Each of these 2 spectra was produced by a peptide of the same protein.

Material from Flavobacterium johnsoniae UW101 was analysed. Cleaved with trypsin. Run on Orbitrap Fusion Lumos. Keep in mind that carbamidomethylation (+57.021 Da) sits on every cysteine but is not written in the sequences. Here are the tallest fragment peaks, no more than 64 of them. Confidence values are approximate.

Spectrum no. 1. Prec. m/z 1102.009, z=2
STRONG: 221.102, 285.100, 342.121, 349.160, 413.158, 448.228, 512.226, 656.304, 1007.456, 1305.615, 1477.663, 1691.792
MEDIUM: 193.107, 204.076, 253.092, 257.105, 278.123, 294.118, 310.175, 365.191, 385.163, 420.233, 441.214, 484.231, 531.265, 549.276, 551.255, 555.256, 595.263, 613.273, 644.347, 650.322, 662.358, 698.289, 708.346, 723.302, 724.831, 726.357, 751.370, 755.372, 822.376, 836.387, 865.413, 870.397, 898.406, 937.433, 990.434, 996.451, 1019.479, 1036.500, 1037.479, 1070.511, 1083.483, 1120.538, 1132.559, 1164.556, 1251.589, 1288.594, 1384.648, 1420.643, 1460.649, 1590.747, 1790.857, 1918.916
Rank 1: M[+15.9949]HGAVTLGDGGALHDVTNMYK
Match confidence: 99%
Explained peaks: {"221.102": "b2-64", "253.092": "int(HD)", "257.105": "a2", "278.123": "b3-64", "285.100": "b2", "310.175": "y2", "342.121": "b3", "349.160": "b4-64", "365.191": "int(HGAV)", "385.163": "a4", "413.158": "b4", "441.214": "y3", "448.228": "b5-64", "484.231": "a5", "512.226": "b5", "549.276": "b6-64", "555.256": "y4", "595.263": "b6-18", "613.273": "b6", "656.304": "y5", "662.358": "b7-64", "708.346": "b7-18", "724.831": "b15(2+)", "726.357": "b7", "755.372": "y6", "870.397": "y7", "898.406": "b9", "990.434": "y8-17", "1007.456": "y8", "1019.479": "b12-64", "1083.483": "b12", "1120.538": "y9", "1288.594": "y12-17", "1305.615": "y12", "1384.648": "b15-64", "1420.643": "y13", "1460.649": "y14-17", "1477.663": "y14", "1590.747": "y15", "1691.792": "y16", "1790.857": "y17", "1918.916": "y19"}

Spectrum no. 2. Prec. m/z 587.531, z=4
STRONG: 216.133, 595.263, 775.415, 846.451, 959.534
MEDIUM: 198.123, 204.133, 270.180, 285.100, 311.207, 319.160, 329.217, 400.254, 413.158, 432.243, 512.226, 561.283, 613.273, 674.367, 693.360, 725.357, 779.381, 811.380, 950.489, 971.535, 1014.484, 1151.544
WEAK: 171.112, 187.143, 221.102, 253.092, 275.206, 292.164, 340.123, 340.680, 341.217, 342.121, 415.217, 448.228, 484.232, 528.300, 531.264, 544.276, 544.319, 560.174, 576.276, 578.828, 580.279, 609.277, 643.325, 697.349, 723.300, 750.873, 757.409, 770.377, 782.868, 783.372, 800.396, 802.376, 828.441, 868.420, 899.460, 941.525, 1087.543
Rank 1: M[+15.9949]HGAVTLGDGGALHDVTNM[+15.9949]YKK
Match confidence: 99%
Explained peaks: {"221.102": "b2-64", "275.206": "y2", "285.100": "b2", "342.121": "b3", "413.158": "b4", "448.228": "b5-64", "484.232": "a5", "512.226": "b5", "544.276": "y9-64(2+)", "576.276": "y9(2+)", "595.263": "b6-18", "613.273": "b6", "693.360": "y13-64(2+)", "725.357": "y13(2+)", "750.873": "y14-64(2+)", "779.381": "y15-64(2+)", "782.868": "y14(2+)", "783.372": "b8", "800.396": "y6", "802.376": "y15-18(2+)", "811.380": "y15(2+)", "899.460": "y7", "950.489": "y8-64", "1014.484": "y8", "1087.543": "y9-64", "1151.544": "y9"}

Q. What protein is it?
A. Aminopeptidase (Fjoh_1152, A5FKT5).

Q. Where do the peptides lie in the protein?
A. MHGAVTLGDGGALHDVTNMYK (109-129), MHGAVTLGDGGALHDVTNMYKK (109-130).

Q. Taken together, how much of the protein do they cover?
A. The peptides include 22 of the 398 residues of the protein (6%).